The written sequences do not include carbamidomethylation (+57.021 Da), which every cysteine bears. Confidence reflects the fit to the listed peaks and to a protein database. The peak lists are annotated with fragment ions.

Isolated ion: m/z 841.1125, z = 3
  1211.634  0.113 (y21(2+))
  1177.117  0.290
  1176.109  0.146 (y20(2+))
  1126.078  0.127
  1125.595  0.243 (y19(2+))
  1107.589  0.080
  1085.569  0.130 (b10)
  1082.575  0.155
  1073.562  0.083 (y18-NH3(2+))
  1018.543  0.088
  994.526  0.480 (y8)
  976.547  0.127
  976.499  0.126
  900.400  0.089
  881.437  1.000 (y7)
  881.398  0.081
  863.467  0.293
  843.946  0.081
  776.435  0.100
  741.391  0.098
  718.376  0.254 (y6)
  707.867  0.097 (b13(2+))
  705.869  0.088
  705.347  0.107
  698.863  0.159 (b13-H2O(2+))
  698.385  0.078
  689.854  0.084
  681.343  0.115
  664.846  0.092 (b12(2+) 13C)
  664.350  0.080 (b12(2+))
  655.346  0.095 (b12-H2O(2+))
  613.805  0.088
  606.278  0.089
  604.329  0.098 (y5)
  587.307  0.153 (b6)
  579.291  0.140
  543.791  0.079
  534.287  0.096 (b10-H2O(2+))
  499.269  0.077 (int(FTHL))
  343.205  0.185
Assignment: VATSEVFTHLLESLIYNNLETK
Reliability: 99%
Elemental formula: C114H181N27O37
Theoretical neutral mass: 2520.3112 Da
Precursor error: +1.8 ppm
Share of listed intensity explained: 55%

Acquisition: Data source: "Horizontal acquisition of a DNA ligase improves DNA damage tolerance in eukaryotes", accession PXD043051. Taxonomy: Adineta vaga. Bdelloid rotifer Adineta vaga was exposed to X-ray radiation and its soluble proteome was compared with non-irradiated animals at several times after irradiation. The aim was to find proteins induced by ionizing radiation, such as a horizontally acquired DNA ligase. Sample conditions: material: whole animal soluble protein extract. Protease: trypsin. MS instrument: timsTOF Pro.